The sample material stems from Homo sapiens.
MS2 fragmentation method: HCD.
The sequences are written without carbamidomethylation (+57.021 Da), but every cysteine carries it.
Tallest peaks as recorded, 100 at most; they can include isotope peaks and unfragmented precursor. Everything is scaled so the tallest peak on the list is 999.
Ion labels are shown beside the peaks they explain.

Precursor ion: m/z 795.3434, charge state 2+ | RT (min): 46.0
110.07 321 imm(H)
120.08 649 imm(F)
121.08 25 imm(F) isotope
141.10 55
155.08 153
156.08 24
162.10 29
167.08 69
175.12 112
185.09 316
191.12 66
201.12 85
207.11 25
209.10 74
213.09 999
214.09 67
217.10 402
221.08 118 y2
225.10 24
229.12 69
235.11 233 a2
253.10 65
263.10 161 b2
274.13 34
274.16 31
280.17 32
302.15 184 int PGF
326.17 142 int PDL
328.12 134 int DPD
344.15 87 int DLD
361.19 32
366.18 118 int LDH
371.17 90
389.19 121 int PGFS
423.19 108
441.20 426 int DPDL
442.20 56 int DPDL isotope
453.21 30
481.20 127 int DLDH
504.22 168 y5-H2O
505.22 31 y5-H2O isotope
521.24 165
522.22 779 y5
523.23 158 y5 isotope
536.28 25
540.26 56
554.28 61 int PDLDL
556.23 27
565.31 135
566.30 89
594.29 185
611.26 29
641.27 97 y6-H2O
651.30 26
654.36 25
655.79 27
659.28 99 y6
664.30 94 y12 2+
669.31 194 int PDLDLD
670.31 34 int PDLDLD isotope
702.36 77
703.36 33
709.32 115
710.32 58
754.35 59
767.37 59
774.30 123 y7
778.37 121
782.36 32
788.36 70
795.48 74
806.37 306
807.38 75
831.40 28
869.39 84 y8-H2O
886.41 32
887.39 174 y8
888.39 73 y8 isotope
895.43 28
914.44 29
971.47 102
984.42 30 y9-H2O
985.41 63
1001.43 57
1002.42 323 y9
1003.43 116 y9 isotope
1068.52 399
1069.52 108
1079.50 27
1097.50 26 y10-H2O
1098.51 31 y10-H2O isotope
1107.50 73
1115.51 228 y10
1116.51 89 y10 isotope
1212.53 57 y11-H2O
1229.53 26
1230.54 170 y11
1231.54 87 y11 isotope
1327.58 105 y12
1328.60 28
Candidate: FDPDLDLDHPGFSD (very strong)
Modified residues: none
Elemental formula: C71H96N16O26
Calculated mass: 1588.6682 Da
Intensity explained: 52%
From protein: Tyrosine 3-monooxygenase (TH, P07101)
Location: 214-227
Observed mass: 1588.672 Da